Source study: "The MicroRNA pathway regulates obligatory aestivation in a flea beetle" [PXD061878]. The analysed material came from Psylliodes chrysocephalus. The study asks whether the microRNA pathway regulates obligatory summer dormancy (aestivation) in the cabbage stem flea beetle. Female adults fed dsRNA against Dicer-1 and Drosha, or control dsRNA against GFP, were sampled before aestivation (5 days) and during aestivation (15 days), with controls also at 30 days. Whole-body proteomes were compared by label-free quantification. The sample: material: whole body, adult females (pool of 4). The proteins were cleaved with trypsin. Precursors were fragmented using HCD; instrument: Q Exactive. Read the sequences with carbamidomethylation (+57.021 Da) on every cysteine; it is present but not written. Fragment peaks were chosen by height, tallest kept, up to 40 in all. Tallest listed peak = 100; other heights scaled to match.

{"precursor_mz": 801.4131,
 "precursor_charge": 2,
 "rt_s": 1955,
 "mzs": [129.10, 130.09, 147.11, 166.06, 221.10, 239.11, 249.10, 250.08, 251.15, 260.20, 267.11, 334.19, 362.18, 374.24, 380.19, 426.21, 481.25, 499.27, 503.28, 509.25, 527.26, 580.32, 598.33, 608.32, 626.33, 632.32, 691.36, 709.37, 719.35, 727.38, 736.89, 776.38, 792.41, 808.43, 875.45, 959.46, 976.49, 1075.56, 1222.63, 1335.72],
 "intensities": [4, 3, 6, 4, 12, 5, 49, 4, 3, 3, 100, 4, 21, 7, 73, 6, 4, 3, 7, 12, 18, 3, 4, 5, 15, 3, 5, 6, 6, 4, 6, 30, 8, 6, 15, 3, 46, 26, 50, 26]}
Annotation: y1 = 147.11, y2 = 260.20, y3 = 374.24, y4 = 503.28, y5 = 632.32, y6 = 719.35, y7 = 776.38, y8 = 875.45, y9 = 976.49, y10 = 1075.56, y11 = 1222.63, y12 = 1335.72, y13^2+ = 736.89, b2 = 267.11, b3 = 380.19, b4 = 527.26, b5 = 626.33, b6 = 727.38, y1-H2O = 129.10, y1-NH3 = 130.09, y9-NH3 = 959.46, b2-H2O = 249.10, b3-H2O = 362.18, b4-H2O = 509.25, b5-H2O = 608.32, b6-H2O = 709.37, b7-H2O = 808.43, a2 = 239.11, a4 = 499.27, a5 = 598.33, prec-H2O^2+ = 792.41, HI internal = 251.15
Peptide candidates:
1) EHIFVTVGSEENLK (prob. 99%)
Formula: C71H112N18O24
Calculated mass: 1600.8097 Da
Precursor mass error: +1.2 ppm
Backbone bonds with an ion: 13 of 13
Protein's organism: Psylliodes chrysocephalus
Precursor neutral mass: 1600.812 Da